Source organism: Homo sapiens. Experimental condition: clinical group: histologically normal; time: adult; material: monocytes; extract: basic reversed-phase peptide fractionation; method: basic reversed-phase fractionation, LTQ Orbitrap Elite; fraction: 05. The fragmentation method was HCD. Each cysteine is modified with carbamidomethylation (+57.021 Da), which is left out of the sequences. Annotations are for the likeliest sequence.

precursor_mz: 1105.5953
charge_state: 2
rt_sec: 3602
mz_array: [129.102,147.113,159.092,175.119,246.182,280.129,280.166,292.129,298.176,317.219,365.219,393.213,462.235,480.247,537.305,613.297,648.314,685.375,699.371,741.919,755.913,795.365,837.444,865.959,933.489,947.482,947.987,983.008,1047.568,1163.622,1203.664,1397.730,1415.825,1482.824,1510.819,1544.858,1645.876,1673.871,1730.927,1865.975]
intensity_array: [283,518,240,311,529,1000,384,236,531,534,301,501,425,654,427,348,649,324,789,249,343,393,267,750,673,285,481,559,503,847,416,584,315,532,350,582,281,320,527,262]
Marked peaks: y1 +K = 147.113; y2 +V = 246.182; y3 +A = 317.219; y5 +GY = 537.305; y9 = 1047.568; y10 +R = 1203.664; y12 +LV = 1415.825; y13 +E = 1544.858; b3 +(pyro)-QAP = 280.129; b4 +L = 393.213; b5 +S = 480.247; b7 +WE = 795.365; b10 +LVR = 1163.622; b12 +PH = 1397.730; b12^2 = 699.371; b13 +I = 1510.819; b13^2 = 755.913; b14 +Y = 1673.871; b14^2 = 837.444; b15^2 +G = 865.959; b16^2 +Y = 947.482; b17^2 +A = 983.008; y1-H2O = 129.102; y8-NH3 = 933.489; b5-H2O = 462.235; b6-H2O = 648.314; a4 = 365.219; a13 = 1482.824; PLS-H2O internal = 280.166; GYA internal = 292.129; PLS internal = 298.176; PLSWE internal = 613.297; W immonium = 159.092; b16^2 isotope = 947.987
Candidate: (pyro)-QAPLSWELVRPHIYGYAVK
Confidence: confident
Modified residues: cyclisation to pyroglutamate on the N-terminus; Calculated mass: 2209.1684 Da; Mass error: +3.5 ppm; Explained intensity: 89%; Source protein: Thiol S-methyltransferase TMT1A (TMT1A, Q9H8H3); Position in protein: 226-244; Organism: Homo sapiens; Precursor neutral mass: 2209.176 Da; Residues the ladder does not order: Q1-P3, L8-V9, P11-H12